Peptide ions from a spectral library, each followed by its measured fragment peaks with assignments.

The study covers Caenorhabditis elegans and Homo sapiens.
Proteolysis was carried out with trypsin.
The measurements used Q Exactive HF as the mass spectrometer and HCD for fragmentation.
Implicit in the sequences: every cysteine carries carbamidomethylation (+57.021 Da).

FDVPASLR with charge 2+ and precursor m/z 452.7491
70.0659 39 P immonium
72.0815 70 V immonium
74.0608 8
84.0451 8
84.0814 14
86.0971 100 L/I immonium
88.0400 6 D immonium
101.0718 5
102.0555 7
110.0718 17
112.0872 4 R-NH3 immonium
115.0869 3
120.0811 68 F immonium
129.0663 3
129.1025 18
130.0864 10
130.0978 10
136.0760 13
141.1021 8 int. PA-CO
143.1179 7
147.1130 16
155.1181 4
157.1334 7
158.0920 4 y1-NH3
159.0767 4 int. AS
159.0922 3
169.0977 8 int. PA
169.1338 9 int. VP-CO
171.1134 5
171.1496 5
173.1286 6 int. SL-CO
175.1191 25 y1
183.1135 7 int. SL-H2O
185.1286 3
185.1648 3
187.1080 4
187.1442 4
191.1175 5
197.1288 6 int. VP
199.1801 4
200.1396 14
201.1234 9 int. SL
211.1439 3
217.0979 11
219.1499 3
223.1081 3
226.1187 11
228.1347 4
235.1078 27 a2
251.1502 3
256.1298 5 int. PAS
258.1449 4
263.1027 50 b2
272.1660 31 y5²⁺
288.2029 3 y2
339.2048 7
375.2357 6 y3
446.2728 11 y4
526.2973 6 y5-NH3
543.3253 78 y5
563.3049 4
642.3942 12 y6
676.3872 4
757.4196 7 y7
Match confidence: 99%

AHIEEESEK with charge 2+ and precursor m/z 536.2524
84.0450 7 E-H2O immonium
84.0814 11 K-NH3 immonium
86.0970 3 L/I immonium
100.0761 2
102.0555 15 E immonium
110.0716 21 H immonium
129.0660 3
129.1025 19 y1-H2O
130.0865 14 y1-NH3
136.0868 7
138.0663 2
147.1130 23 y1
158.0929 2
164.0820 3
165.1140 2
166.0614 16
175.1193 7
181.1085 27 a2
192.0769 27
195.0764 2
199.0717 4 int. ES-H2O
209.1035 100 b2
213.0865 2
215.1394 2 int. IE-CO
217.0823 4 int. ES
223.1554 8 int. HI-CO
231.0982 2 int. EE-CO
240.1346 3
241.0822 5 int. EE-H2O
243.1336 4 int. IE
251.1501 6 int. HI
258.1446 6 y2-H2O
259.0924 5 int. EE
276.1556 5 y2
322.1877 13 b3
328.1125 3 int. EES-H2O
345.1775 2 y3-H2O
346.1222 2 int. EES
363.1875 15 y3
370.1239 2 int. EEE-H2O
372.1762 3 int. IEE
383.2163 3
388.1358 3 int. EEE
408.1886 2
451.2320 3 b4
457.1539 3
472.2556 2
474.2205 3 y4-H2O
491.7282 2 y8-H2O²⁺
492.2310 7 y4
500.7333 27 y8²⁺
512.2573 2
518.7318 2
527.2448 2 parent-H2O²⁺
580.2775 3 b5
603.2650 2 y5-H2O
621.2720 8 y5
697.3439 3
709.3145 4 b6
732.3057 5 y6-H2O
750.3168 18 y6
778.3414 2 b7-H2O
845.3880 3 y7-H2O
863.4004 30 y7
Match confidence: 99%

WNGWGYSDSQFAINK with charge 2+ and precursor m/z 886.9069
129.1024 28 y1-H2O
130.0654 22
130.0861 11 y1-NH3
132.0807 12
136.0760 18 Y immonium
147.1129 19 y1
157.1340 8 int. AI-CO
159.0918 100 W immonium
170.0603 18
175.1195 9
184.0734 7
185.1285 7 int. AI
187.0867 11
199.1806 7
200.1396 7 int. IN-CO
201.1237 6
210.0484 5
214.0980 24
216.0966 5 int. SQ
216.1139 7 int. GW-CO
226.1189 11
228.1344 13 int. IN
243.1432 5 y2-H2O
244.1069 5 int. GW
244.1299 8 y2-NH3
261.1560 54 y2
269.0054 7
284.1030 41 b2-NH3
296.1014 9
301.1290 29 b2
324.0972 13
340.1405 5 b3-H2O
341.1245 15 b3-NH3
358.1510 36 b3
374.2406 14 y3
382.1483 6
398.1459 5
415.1719 6 int. NGWG
434.2054 5 int. SQFA
445.2771 25 y4
481.1968 5
482.1802 8
498.2263 4
499.2086 15
510.1772 4
516.2380 5
527.2086 4 b4-NH3
556.2305 5
584.2278 7 b5-NH3
592.3481 16 y5
601.2444 5
614.3507 5
618.2540 6
636.2603 7
785.3117 5
807.4451 13 y7
856.3498 4
922.4648 7 y8
1009.4987 22 y9
1172.5552 10 y10
1212.5646 5 y11-NH3
1229.5826 31 y11
1416.6554 4
1472.6798 13 y13
Match confidence: 99%

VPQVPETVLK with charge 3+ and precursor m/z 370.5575
84.0450 11 E-H2O immonium
84.0814 13 K-NH3 immonium
86.0971 52 L/I immonium
91.0580 6
101.0714 19 Q immonium
102.0554 8 E immonium
110.0717 16
115.0872 4
120.0811 17
123.1170 5
129.0661 3
129.1025 20 y1-H2O
130.0865 14 y1-NH3
133.0763 13
136.0760 5
143.1180 11
147.1129 27 y1
156.0770 11
169.1336 17 a2
171.1125 4
173.1287 7
174.0876 5
175.1187 4
183.1130 3
185.1652 3
190.1207 4
193.6403 3
197.1286 29 b2
198.1269 4
198.6341 6
200.1393 5
201.1233 9
209.0914 3
223.0522 3
226.1188 35
227.1025 4
237.0694 18
238.0722 24
239.1133 5
242.1866 3 y2-H2O
251.1505 4
253.1295 4
254.1130 3
258.1440 3
260.1968 16 y2
271.1400 100
276.1569 4
285.0096 10
297.1920 4 a3
307.1780 3 b3-H2O
325.1872 28 b3
331.5316 3
334.7021 3 y6-H2O²⁺
337.1860 3
355.0703 9
359.2652 4 y3
396.2602 5 a4
409.2051 3
423.2218 5
424.2556 14 b4
460.3135 6 y4
571.3449 4 y5-H2O
627.3142 10
668.3961 4 y6-H2O
Match confidence: 99%